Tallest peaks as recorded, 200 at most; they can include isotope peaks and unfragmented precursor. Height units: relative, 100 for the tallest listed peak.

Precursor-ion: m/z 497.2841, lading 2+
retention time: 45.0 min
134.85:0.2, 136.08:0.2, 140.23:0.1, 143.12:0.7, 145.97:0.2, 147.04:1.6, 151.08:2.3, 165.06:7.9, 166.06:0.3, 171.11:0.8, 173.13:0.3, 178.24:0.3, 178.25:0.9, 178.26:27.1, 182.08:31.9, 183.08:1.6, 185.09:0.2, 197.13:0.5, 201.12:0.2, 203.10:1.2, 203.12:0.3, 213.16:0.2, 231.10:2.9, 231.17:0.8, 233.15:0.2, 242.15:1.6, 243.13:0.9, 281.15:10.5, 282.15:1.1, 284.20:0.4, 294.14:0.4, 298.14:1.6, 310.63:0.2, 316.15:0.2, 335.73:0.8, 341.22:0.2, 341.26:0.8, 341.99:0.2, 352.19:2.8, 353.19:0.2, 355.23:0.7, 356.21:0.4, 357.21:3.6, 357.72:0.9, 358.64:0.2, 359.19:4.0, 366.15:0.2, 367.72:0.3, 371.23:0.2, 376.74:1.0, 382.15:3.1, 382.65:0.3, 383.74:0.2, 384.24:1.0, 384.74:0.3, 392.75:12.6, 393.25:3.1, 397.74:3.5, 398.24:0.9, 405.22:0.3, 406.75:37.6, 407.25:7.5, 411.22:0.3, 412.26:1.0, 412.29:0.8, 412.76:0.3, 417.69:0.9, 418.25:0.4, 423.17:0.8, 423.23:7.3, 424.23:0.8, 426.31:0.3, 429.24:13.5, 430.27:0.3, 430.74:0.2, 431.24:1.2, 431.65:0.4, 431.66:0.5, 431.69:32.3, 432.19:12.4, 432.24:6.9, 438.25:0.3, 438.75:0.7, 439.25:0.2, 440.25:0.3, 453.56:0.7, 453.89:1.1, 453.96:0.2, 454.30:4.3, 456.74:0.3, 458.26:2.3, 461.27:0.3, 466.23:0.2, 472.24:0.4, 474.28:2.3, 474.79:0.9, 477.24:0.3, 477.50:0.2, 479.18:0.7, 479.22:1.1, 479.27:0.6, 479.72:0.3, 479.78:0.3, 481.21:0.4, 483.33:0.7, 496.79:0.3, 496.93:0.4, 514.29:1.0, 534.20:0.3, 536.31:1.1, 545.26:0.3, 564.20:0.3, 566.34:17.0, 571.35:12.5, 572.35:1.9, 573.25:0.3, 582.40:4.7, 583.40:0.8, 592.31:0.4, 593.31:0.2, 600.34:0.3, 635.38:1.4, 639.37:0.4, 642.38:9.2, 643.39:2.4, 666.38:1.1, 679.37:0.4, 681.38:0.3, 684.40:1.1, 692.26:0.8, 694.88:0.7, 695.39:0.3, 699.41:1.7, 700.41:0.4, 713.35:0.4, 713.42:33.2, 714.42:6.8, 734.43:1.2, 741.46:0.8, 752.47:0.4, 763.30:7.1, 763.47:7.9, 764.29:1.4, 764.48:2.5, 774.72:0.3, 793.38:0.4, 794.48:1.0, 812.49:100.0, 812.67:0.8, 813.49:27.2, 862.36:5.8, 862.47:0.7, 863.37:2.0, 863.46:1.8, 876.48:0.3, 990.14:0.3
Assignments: y1+ +Y at 182.08, y2+ +V at 281.15, y3+ +A at 352.19, y4+ +A at 423.23, y5+ +L at 536.31, y6+ +V at 635.38, y7+ +K at 763.47, b2+ +TE at 231.10, b3+ +K at 359.19, b4+ +V at 458.26, b5+ +L at 571.35, b6+ +A at 642.38, b7+ +A at 713.42, b7++ at 357.21, b8+ +V at 812.49, b8++ at 406.75, y8-NH3++ at 438.25, b4-H2O+ at 440.25, b8-H2O+ at 794.48, b8-H2O++ at 397.74, a2+ at 203.10, a4+ at 430.27, int. AV-CO at 143.12, int. AV at 171.11, int. VL at 213.16, int. AAV at 242.15, int. VLA at 284.20, int. KVL at 341.26, int. VLAA at 355.23, int. KVLA at 412.29, immonium Y at 136.08, y1+ iso1 at 183.08, y2+ iso1 at 282.15, y3+ iso1 at 353.19, b7++ iso1 at 357.72, b8-H2O++ iso1 at 398.24, b8++ iso1 at 407.25, y4+ iso1 at 424.23, b5+ iso1 at 572.35, b6+ iso1 at 643.39, b7+ iso1 at 714.42, y7+ iso1 at 764.48, b8+ iso1 at 813.49
Call: TEKVLAAVY
Est. probability: 0.99
PTMs: none
Calculated monoisotopic mass: 992.5542 Da
Mass error: -0.6 ppm
Explained intensity: 61%
Cleavages seen: 7 of 8
Measured neutral mass: 992.554 Da

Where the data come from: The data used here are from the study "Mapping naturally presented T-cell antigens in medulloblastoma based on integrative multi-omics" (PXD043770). Taxonomy: Homo sapiens. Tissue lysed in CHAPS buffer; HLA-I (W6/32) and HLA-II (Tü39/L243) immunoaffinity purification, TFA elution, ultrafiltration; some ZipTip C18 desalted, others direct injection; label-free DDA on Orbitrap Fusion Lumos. The sample: material: brain tumor tissue; clinical group: medulloblastoma; extract: HLA class I immunoprecipitation (W6/32). No protease was used to prepare these peptides. Instrument used: Orbitrap Fusion Lumos. Fragmentation used: CID.